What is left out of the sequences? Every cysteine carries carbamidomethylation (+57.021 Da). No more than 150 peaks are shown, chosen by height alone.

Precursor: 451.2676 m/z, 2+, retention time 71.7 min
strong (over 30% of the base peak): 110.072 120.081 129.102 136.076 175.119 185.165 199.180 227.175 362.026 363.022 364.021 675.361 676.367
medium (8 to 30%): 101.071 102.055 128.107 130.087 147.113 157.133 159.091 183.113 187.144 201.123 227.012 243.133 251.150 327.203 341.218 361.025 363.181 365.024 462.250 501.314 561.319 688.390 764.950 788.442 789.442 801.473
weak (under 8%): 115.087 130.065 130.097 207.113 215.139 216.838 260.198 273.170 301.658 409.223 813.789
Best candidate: ILNVVGMR
Confidence: 99%
Other candidates: none found
PTMs: none | Chemical formula: C39H72N12O10S | Monoisotopic mass: 900.5215 Da | Mass error: -1.0 ppm | Matched intensity: 37% | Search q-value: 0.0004 | Observed mass: 900.521 Da
What each peak is: 175.119 y1 +R, 363.181 y3 +GM, 462.250 y4 +V, 561.319 y5 +V, 675.361 y6 +N, 788.442 y7 +L, 227.175 b2 +IL, 341.218 b3 +N, 199.180 a2, 327.203 int LNV, 676.367 y6 13C, 789.442 y7 13C

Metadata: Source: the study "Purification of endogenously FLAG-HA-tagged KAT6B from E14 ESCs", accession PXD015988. Sample species: Mus musculus. The sample: strain: E14 embryonic stem cells; material: nuclear extract; genotype: endogenous N-terminal FLAG-HA-tagged Kat6b; treatment: FLAG affinity purification, bait KAT6B; extract: anti-FLAG pull-down eluate, in-gel trypsin digest. The sample was digested using trypsin. Peptides were fragmented with HCD and the spectra were recorded on Orbitrap Fusion Lumos.